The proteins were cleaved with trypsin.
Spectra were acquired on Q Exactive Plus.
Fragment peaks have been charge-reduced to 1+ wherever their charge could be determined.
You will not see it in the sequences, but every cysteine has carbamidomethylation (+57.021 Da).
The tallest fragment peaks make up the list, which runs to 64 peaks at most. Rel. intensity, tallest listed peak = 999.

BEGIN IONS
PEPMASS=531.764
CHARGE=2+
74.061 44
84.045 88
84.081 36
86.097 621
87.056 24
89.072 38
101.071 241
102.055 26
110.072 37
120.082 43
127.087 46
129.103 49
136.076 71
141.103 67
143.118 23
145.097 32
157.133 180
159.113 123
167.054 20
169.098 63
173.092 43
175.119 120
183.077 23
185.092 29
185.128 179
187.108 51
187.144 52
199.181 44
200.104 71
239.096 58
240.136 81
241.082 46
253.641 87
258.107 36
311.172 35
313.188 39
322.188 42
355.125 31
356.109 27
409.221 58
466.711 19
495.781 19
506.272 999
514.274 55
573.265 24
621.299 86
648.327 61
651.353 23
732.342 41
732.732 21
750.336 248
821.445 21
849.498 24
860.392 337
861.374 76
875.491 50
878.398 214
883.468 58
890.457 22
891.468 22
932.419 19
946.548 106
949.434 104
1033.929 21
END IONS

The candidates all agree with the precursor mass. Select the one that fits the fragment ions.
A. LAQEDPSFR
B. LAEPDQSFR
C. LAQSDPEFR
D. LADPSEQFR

Option A: LAQEDPSFR. The b and y ions that match come to 11 for A, 6 for B, 7 for C and 5 for D.

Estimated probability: 0.99
Annotation:
- y1 +R, 175.12
- y2 +F, 322.19
- y3 +S, 409.22
- y4 +P, 506.27
- y4^2, 253.64
- y5 +D, 621.30
- y6 +E, 750.34
- y7 +Q, 878.40
- y8 +A, 949.43
- b2 +LA, 185.13
- b3 +Q, 313.19
- y6-H2O, 732.34
- y7-H2O, 860.39
- y7-NH3, 861.37
- y8-NH3, 932.42
- y8-NH3^2, 466.71
- a2, 157.13
- internal-PS, 185.09
- internal-AQ, 200.10
- internal-QE, 258.11
- Imm-E-H2O, 84.05
- Imm-L/I, 86.10
- Imm-Q, 101.07
- Imm-E, 102.06
- Imm-F, 120.08